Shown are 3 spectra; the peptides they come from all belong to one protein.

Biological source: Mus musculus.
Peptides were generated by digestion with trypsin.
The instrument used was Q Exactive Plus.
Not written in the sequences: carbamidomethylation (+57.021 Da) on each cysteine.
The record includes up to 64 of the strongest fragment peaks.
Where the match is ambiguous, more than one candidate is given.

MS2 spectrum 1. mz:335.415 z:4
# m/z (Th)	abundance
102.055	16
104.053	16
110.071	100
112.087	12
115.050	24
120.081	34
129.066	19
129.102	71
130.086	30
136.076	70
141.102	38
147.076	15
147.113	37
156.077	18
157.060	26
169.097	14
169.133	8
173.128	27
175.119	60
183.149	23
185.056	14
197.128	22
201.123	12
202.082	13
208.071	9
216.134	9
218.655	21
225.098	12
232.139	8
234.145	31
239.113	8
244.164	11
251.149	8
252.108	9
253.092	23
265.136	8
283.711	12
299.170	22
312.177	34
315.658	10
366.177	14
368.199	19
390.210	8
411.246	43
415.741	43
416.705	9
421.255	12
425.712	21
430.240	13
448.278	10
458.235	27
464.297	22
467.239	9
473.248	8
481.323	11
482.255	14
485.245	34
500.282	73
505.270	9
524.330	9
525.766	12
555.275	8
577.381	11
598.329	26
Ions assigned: 110.07 [Imm-H], 129.10 [y1-H2O], 147.11 [y1], 485.25 [y5], 234.15 [y2], 130.09 [y1-NH3], 598.33 [y6], 425.71 [y8++], 368.20 [y7++], 185.06 [b2-NH3], 366.18 [IDH internal], 482.26 [y9++], 202.08 [b2], 525.77 [y10++], 216.13 [y2-H2O], 467.24 [y5-H2O], 252.11 [GGH internal], 416.71 [y8-H2O++], 473.25 [y9-H2O++]
Interpretation: SNSSIDHLGGHSK
Confidence: 99%

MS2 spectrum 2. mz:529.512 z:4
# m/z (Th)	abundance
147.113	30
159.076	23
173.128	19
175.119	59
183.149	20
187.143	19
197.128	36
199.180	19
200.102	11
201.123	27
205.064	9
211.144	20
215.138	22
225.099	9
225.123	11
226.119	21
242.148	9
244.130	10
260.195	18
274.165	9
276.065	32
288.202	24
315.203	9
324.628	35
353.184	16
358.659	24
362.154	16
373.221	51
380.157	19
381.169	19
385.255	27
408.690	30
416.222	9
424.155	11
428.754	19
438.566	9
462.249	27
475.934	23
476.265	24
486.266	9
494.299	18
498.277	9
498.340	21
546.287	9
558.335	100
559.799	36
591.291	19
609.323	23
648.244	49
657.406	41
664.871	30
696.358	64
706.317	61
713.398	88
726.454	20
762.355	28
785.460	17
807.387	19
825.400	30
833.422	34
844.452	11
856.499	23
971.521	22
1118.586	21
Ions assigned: 558.34 [y5], 713.40 [y13++], 175.12 [y1], 373.22 [y3], 657.41 [y6], 559.80 [y10++], 276.07 [b2], 664.87 [y12++], 476.27 [y13+++ iso1], 475.93 [y13+++], 856.50 [y8], 971.52 [y9], 1118.59 [y10], 428.75 [y8++], 785.46 [y7], 486.27 [y9++]
Interpretation: DCGNDKPPLFDAQVGKPTR
Confidence: 99%

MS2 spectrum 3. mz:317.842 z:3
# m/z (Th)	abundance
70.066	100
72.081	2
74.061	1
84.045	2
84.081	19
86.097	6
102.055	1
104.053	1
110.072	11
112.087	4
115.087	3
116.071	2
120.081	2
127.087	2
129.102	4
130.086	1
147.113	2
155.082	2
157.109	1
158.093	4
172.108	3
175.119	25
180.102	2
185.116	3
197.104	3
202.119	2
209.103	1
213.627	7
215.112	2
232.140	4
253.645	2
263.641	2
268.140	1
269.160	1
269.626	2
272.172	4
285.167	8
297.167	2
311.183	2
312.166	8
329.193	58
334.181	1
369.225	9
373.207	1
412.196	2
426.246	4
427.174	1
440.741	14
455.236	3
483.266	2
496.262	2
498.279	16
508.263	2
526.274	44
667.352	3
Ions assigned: 70.07 [Imm-P], 329.19 [y3], 526.27 [b6], 175.12 [y1], 498.28 [a6], 440.74 [y9++], 312.17 [b7++], 285.17 [b3], 213.63 [y4++], 232.14 [y2], 158.09 [y1-NH3], 426.25 [y4], 112.09 [Imm-R-NH3], 667.35 [y7], 155.08 [GP internal], 215.11 [y2-NH3], 508.26 [b6-H2O], 127.09 [GP-CO internal], 263.64 [b6++], 483.27 [y5], 311.18 [y3-H2O], 268.14 [b3-NH3], 334.18 [y7++], 157.11 [y1-H2O]
Interpretation: AGRPSGPPGR
Confidence: 99%

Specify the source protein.
Protein Shroom2 (Shroom2, A2ALU4).

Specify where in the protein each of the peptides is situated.
SNSSIDHLGGHSK (198-210), AGRPSGPPGR (409-418), DCGNDKPPLFDAQVGKPTR (625-643).

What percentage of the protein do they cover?
Coverage = 42/1481 residues = 3%.